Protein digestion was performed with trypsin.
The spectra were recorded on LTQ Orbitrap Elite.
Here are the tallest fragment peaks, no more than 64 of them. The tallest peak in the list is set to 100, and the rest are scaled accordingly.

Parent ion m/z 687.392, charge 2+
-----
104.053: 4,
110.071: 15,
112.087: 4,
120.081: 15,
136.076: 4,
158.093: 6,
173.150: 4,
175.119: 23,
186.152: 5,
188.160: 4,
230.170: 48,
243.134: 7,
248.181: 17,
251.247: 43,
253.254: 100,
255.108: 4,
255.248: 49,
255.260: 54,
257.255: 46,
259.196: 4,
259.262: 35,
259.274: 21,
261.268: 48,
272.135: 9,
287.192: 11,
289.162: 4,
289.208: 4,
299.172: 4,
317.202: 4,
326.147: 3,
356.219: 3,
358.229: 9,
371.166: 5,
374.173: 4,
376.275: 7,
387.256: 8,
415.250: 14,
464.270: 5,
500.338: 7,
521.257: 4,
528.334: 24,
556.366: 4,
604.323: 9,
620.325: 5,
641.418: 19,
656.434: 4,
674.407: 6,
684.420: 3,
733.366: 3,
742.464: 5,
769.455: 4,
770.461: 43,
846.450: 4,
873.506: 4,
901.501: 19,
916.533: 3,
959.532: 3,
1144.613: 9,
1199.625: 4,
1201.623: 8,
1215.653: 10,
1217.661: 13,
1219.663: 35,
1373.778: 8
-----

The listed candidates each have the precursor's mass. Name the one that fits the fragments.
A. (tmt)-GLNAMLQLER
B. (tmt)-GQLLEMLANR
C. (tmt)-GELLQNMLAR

B.

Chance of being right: 99%
Annotation: 104.053 [imm(M)] | 112.087 [imm(R-NH3)] | 158.093 [y1-NH3] | 175.119 [y1] | 230.170 [whole tag] | 259.196 [a1] | 272.135 [y2-NH3] | 287.192 [b1] | 289.162 [y2] | 299.172 [LAN internal] | 356.219 [LLE internal] | 374.173 [LEM internal] | 387.256 [a2] | 415.250 [b2] | 500.338 [a3] | 528.334 [b3] | 604.323 [y5] | 641.418 [b4] | 733.366 [y6] | 742.464 [a5] | 770.461 [b5] | 846.450 [y7] | 873.506 [a6] | 901.501 [b6] | 959.532 [y8] | 1373.778 [prec]